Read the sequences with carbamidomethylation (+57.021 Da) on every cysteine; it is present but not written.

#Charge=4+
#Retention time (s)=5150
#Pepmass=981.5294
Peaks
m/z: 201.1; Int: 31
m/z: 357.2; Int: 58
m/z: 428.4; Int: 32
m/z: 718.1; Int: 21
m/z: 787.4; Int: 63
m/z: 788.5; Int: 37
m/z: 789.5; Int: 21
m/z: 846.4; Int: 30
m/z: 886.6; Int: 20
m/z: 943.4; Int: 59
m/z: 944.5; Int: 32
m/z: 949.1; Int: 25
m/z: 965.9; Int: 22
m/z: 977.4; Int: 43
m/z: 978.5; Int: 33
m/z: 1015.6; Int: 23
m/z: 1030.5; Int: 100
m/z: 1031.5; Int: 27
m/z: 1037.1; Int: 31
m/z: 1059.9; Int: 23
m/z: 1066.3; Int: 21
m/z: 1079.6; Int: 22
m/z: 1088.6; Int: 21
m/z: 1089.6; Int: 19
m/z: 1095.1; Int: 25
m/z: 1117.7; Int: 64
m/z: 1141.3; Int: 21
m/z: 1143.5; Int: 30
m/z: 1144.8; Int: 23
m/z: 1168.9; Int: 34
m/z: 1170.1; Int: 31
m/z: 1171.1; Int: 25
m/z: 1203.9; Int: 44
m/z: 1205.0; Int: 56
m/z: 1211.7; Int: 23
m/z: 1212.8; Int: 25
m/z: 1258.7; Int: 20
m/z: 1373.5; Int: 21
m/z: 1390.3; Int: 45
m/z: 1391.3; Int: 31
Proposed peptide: LSITGTYDLKSVLGQLGITKVFSN(+0.98)GADLSGVTEEAPLK
Estimated probability: 50%
Other candidates: LSITGTYDLKSVLGQ(+0.98)LGITKVFSNGADLSGVTEEAPLK, 20%; LSITGTYDLKSVLGQLGITKVFSNGADLSGVTEEAPLK via the M+1 peak, 15%
Assignments (first sequence):
201.1 b2
357.2 y3
428.4 y4
787.4 y7
788.5 y7 isotope
846.4 b24+++
943.4 y9
944.5 y9 isotope
977.4 p-H2O++++
1030.5 y10
1031.5 y10 isotope
1095.1 b21++
1117.7 y22++
1143.5 y11
1203.9 y35+++
1211.7 b23++
1258.7 y12

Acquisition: The sample under study is from Homo sapiens. CSF (1 mL) taken before anesthetic administration, centrifuged within one hour, stored at -80 °C; label-free LC-MS/MS on an Orbitrap Fusion Lumos. Recorded for this sample: material: cerebrospinal fluid; clinical group: non-pregnant. The protease used was trypsin. Spectra were acquired by HCD fragmentation; the instrument was Orbitrap Fusion Lumos. Fragment m/z values are accurate only to about 0.5.